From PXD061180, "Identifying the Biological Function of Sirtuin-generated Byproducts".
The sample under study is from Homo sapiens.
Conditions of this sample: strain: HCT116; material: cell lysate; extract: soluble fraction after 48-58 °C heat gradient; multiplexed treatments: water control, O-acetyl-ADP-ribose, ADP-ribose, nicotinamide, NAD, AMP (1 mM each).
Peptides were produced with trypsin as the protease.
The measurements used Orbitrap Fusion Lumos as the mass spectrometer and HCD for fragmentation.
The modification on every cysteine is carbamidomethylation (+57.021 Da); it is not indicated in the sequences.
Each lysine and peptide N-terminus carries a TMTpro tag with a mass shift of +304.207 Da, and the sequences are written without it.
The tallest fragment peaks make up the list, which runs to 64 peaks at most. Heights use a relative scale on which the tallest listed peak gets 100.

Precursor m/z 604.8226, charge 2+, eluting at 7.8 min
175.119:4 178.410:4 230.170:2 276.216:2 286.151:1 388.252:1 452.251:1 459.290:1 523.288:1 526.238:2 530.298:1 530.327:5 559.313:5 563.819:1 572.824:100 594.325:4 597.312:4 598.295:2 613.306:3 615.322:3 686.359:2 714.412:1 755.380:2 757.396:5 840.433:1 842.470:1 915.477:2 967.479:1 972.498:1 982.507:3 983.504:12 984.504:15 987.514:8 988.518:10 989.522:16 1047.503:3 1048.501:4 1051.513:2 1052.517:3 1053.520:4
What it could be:
- M(ox)AAPSQQR (90%)
Elemental formula: C43[13C]7H86N14[15N]2O16S; Monoisotopic mass: 1207.6304 Da; Precursor error: +0.2 ppm; Precursor neutral mass: 1207.631 Da; Residues whose order the peaks leave open: P4-Q7
Annotated peaks:
  175.119 y1
  286.151 y2-NH3
  452.251 b1
  459.290 b2-CH4SO
  523.288 b2
  530.327 b3-CH4SO
  572.824 precursor-CH4SO(2+)
  594.325 b3
  597.312 y5-H2O
  598.295 y5-NH3
  615.322 y5
  686.359 y6
  714.412 b5-CH4SO
  757.396 y7
  842.470 b6-CH4SO